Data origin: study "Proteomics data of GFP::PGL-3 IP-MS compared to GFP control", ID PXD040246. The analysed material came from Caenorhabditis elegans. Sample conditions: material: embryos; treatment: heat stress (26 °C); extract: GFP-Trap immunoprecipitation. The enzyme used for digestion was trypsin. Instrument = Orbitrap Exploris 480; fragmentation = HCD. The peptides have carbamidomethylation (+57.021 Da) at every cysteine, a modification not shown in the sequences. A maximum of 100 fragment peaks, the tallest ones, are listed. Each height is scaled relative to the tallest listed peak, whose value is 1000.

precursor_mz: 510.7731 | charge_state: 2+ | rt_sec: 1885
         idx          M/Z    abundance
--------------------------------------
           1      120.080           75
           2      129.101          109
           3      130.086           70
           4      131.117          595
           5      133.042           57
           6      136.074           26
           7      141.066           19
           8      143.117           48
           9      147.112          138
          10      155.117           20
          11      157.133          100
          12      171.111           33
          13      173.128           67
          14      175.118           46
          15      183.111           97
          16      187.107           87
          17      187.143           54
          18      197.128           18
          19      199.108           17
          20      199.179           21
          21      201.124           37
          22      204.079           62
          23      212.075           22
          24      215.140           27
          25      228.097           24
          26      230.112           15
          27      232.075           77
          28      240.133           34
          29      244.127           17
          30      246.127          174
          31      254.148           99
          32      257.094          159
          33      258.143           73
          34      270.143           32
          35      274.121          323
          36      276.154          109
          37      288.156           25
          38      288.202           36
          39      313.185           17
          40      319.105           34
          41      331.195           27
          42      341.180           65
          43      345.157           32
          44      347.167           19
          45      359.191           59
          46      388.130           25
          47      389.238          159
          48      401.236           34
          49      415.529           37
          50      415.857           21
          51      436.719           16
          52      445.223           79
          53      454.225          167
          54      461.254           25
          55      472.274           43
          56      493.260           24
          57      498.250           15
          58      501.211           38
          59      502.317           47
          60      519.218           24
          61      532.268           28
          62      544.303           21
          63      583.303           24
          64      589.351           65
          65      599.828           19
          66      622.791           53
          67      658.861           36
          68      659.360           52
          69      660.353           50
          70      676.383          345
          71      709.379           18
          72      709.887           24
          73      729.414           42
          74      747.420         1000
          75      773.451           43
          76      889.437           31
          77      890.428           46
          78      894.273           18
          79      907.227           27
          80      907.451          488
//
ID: LCASSILEK
Conf.: 99%
Modified residues: only the fixed ones
Theoretical neutral mass: 1019.5321 Da
Error: -0.5 ppm
Explained intensity: 65%
Bonds covered: 8 of 8
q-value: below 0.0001
From protein: Exportin-T (xpo-3, W6RQY2)
Marked peaks: y1 +K at 147.11, y2 +E at 276.15, y3 +L at 389.24, y4 +I at 502.32, y5 +S at 589.35, y6 +S at 676.38, y7 +A at 747.42, y8 +C at 907.45, y8^2+ at 454.23, b2 +LC at 274.12, b3 +A at 345.16, b5 +SS at 519.22, y1-H2O at 129.10, y1-NH3 at 130.09, y2-H2O at 258.14, y6-NH3 at 659.36, y7-H2O at 729.41, y8-H2O at 889.44, y8-NH3 at 890.43, y8-H2O^2+ at 445.22, b5-H2O at 501.21, a2 at 246.13, int(SI-CO) at 173.13, int(SI-H2O) at 183.11, int(SI) at 201.12, int(CA-CO) at 204.08, int(CA) at 232.08, int(SSI-H2O) at 270.14, int(SSI) at 288.16, int(CAS) at 319.11, int(ASSI) at 359.19, int(SSIL) at 401.24, C(cam) immonium at 133.04